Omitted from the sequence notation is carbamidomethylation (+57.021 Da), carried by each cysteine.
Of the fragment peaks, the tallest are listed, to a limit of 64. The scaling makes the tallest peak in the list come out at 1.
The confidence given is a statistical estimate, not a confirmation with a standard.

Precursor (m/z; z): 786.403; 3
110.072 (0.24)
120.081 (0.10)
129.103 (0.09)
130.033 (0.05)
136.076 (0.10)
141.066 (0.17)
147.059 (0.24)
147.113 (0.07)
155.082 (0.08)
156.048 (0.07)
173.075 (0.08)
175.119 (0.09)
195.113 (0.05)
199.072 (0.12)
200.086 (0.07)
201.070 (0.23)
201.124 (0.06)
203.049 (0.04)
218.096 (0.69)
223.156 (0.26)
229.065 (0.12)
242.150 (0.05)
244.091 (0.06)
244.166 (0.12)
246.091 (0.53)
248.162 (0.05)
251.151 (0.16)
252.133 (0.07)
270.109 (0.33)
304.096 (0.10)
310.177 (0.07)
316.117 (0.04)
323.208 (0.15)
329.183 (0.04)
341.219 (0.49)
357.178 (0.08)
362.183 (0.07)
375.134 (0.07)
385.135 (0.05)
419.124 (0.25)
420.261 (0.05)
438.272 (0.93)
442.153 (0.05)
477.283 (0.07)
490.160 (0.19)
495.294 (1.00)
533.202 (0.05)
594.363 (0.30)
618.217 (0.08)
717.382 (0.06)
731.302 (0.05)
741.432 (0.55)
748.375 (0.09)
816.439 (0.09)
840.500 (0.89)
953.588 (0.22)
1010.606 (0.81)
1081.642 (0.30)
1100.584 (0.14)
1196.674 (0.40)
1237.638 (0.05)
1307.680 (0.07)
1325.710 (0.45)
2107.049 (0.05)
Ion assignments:
175.119	y(1) +R
816.439	y(6)
1100.584	y(9) +GNI
1237.638	y(10) +H
2107.049	y(18)
251.151	b(2) +HI
362.183	b(3)-H2O
223.156	a(2)
110.072	immonium H
136.076	immonium Y
Peptide call: HIEVQLLGDN[+0.9840]HGNIVHLYER (35%); alternatively HIEVQ[+0.9840]LLGDNHGNIVHLYER (15%); alternatively HIEVQLLGDNHGNIVHLYER picked at isotope +1 (5%)
Measured neutral mass: 2356.187 Da

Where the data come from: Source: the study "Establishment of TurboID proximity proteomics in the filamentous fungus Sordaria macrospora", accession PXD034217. Species sampled: Sordaria macrospora. Recorded for this sample: material: mycelium; medium: Sordaria Westergaard's medium with 50 nM biotin and 40 mg/L arginine; time: 4 days growth; treatment: biotin boost 10 µM, 30 min; extract: biotin affinity purification (Strep-Tactin). Proteins were digested with trypsin. Mass spectrometer used: Q Exactive HF. Fragment peaks have been charge-reduced to 1+ wherever their charge could be determined.